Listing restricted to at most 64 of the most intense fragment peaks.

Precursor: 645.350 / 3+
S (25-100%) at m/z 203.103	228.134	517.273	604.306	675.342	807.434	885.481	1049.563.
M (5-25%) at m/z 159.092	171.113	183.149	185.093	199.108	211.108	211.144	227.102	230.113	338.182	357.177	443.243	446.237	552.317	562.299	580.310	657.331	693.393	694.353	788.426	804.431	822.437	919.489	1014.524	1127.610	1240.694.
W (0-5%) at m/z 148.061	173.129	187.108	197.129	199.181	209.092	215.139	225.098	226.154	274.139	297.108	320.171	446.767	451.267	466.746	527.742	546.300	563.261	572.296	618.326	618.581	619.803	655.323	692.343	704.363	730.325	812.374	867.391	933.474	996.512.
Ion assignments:
- 148.061: y1 +E
- 446.237: y4 +ARA
- 517.273: y5 +A
- 604.306: y6 +S
- 675.342: y7 +A
- 788.426: y8 +L
- 885.481: y9 +P
- 443.243: y9++
- 1014.524: y10 +E
- 1127.610: y11 +I
- 1240.694: y12 +L
- 228.134: b2 +VQ
- 357.177: b3 +E
- 694.353: b6 +ISH
- 807.434: b7 +L
- 1049.563: b9 +IE
- 657.331: y7-H2O
- 996.512: y10-H2O
- 211.108: b2-NH3
- 183.149: internal PL-CO
- 199.108: internal EP-CO
- 209.092: internal EP-H2O
- 211.144: internal PL
- 225.098: internal SH
- 227.102: internal EP
- 230.113: internal ASA
- 320.171: internal ISH-H2O
- 338.182: internal ISH
- 451.267: internal ISHL
Assignment: VQEISHLIEPLASAARAE, high, 99%
Chemical formula: C84H140N24O28
Bonds covered: 12 of 17
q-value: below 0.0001
Protein: Talin-1 (Tln1, P26039)
Position in protein: 1706-1723
Precursor neutral mass: 1933.028 Da
Order taken from the database: V1-Q2, I4-H6, A15-A17

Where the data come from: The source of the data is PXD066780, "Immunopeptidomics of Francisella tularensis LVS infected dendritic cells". MHC-II (I-Ab) complexes were immunoprecipitated with Y-3P antibody, acid-eluted and cleaned by SCX and C18 solid-phase extraction. Bacterial pellets were lysed in SDC and digested with Lys-C/trypsin. Nano-LC C18 reversed phase with positive-mode HCD DDA on a Q Exactive. Measurement was carried out with no protease digestion. The mass spectrometer used for acquisition was Q Exactive.